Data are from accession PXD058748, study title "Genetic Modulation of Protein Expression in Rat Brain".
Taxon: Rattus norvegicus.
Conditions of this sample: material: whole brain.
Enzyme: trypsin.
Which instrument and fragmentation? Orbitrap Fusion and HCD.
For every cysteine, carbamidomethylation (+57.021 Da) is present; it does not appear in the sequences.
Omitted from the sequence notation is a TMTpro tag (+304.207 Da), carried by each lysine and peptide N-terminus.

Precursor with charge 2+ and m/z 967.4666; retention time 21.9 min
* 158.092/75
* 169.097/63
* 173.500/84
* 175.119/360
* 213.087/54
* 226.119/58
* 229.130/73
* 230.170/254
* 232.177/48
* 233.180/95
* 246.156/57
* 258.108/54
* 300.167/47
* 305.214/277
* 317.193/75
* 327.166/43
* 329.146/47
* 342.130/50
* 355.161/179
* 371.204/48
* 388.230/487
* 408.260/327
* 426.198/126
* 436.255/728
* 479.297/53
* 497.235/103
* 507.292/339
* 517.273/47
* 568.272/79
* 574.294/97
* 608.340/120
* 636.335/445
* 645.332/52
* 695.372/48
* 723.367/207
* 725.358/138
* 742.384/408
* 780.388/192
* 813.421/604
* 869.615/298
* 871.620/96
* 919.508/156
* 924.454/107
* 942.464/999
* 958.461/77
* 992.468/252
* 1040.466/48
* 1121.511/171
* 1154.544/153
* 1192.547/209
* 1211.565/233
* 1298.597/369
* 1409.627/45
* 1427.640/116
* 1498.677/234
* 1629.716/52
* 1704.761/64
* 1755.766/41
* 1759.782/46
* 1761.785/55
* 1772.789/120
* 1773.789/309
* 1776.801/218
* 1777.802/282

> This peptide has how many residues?
The peptide has 17 residues.

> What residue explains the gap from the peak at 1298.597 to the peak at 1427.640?
Difference 129.043, in line with glutamate (E) (residue mass 129.043).

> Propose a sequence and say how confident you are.
1. MAESGPDEAPAGEAAAR [high]

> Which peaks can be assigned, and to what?
175.119: y1
246.156: y2
317.193: y3
388.230: y4
517.273: y5
574.294: y6
645.332: y7
742.384: y8
813.421: y9
942.464: y10
1154.544: y12
1211.565: y13
1298.597: y14
1427.640: y15
1498.677: y16
436.255: b1
507.292: b2
636.335: b3
723.367: b4
780.388: b5
992.468: b7
1121.511: b8
1192.547: b9
158.092: y1-NH3
229.130: y2-NH3
300.167: y3-NH3
371.204: y4-NH3
725.358: y8-NH3
924.454: y10-H2O
1040.466: y11-NH3
1409.627: y15-H2O
408.260: a1
479.297: a2
608.340: a3
695.372: a4
958.461: precursor-H2O²⁺
169.097: internal AP
213.087: internal PD
226.119: internal PAG
258.108: internal AGE
329.146: internal AGEA
342.130: internal PDE
355.161: internal PAGE
426.198: internal PAGEA
497.235: internal PAGEAA
305.214: intact tag

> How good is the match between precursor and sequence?
We calculate m/z 967.4659, so the error is +0.8 ppm.

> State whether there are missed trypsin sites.
No missed sites.

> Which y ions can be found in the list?
y1, y2, y3, y4, y5, y6, y7, y8, y9, y10, y12, y13, y14, y15 and y16.